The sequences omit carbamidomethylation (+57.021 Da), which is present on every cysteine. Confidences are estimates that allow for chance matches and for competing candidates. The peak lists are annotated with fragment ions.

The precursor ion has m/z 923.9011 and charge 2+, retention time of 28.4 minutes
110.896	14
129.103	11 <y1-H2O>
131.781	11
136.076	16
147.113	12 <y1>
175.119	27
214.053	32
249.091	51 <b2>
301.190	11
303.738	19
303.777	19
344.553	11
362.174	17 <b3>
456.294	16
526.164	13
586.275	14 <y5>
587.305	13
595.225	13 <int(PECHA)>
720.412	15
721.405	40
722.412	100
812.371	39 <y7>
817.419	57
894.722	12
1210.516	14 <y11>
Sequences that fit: {"TM(ox)LTSSPGEDPECHAAK": "probable"}
Modified residues: oxidation on M2
Calculated mass: 1845.7873 Da
Precursor error: +0.2 ppm
Share of listed intensity explained: 29%
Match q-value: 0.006
Residues whose order the peaks leave open: T1-M2, T4-S6, P7-D10, P11-E12, C13-A16

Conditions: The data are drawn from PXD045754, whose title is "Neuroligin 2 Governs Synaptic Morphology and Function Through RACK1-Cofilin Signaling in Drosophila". Source organism: Drosophila melanogaster. Sample conditions: extract: affinity pull-down. The peptides come from proteins digested with trypsin. Run on Q Exactive, fragmented with HCD.